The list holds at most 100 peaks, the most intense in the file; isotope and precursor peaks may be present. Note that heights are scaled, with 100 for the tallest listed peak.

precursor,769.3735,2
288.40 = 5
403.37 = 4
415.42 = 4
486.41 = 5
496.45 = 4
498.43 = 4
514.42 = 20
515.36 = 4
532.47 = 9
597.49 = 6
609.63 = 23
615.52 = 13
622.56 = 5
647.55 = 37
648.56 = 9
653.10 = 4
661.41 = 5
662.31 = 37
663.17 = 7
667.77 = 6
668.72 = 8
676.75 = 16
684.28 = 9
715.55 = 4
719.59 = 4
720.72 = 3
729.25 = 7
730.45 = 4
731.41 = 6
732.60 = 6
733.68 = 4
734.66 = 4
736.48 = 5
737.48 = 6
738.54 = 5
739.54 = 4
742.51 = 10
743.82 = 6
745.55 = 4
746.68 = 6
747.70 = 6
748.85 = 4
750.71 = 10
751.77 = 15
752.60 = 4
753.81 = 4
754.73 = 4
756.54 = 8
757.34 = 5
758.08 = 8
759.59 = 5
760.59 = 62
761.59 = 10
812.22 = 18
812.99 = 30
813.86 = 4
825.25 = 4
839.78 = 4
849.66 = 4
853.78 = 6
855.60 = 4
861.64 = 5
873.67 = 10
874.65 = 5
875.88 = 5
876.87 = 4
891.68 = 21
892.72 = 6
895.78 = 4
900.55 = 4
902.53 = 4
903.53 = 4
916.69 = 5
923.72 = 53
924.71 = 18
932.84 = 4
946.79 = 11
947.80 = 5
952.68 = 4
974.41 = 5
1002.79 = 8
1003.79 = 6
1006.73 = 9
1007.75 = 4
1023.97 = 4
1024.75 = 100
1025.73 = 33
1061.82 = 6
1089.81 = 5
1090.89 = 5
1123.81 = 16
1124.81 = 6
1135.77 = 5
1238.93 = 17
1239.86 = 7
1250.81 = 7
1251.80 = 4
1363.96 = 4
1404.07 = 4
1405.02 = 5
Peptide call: GELDVTYLDEDLR (secure, 99%)
Calculated mass: 1536.7308 Da
Precursor error: +1.1 ppm
Explained intensity: 48%
Neutral mass: 1536.732 Da
Residues whose order the peaks leave open: G1-E2, Y7-L8
Annotation:
288.40  y2
403.37  y3
415.42  b4
486.41  a5
496.45  b5-H2O
514.42  b5
515.36  b5 M+1
532.47  y4
597.49  b6-H2O
615.52  b6
647.55  y5
648.56  y5 M+1
676.75  y11++
742.51  y6-H2O
873.67  b8-H2O
874.65  b8-H2O M+1
891.68  b8
892.72  b8 M+1
923.72  y7
924.71  y7 M+1
1006.73  b9
1024.75  y8
1025.73  y8 M+1
1123.81  y9
1124.81  y9 M+1
1135.77  b10
1238.93  y10
1239.86  y10 M+1
1250.81  b11
1251.80  b11 M+1
1363.96  b12

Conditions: The sample was taken from Selaginella moellendorffii. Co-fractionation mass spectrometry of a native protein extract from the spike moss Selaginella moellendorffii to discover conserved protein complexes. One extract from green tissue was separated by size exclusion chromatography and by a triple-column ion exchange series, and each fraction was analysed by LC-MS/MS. The sample: run type: fraction series; material: green tissue; extract: native protein extract, size exclusion chromatography; fraction: SEC fraction 23. The digest was prepared with trypsin. Analysis was carried out on Orbitrap Fusion Lumos. Fragment m/z values are accurate only to about 0.5.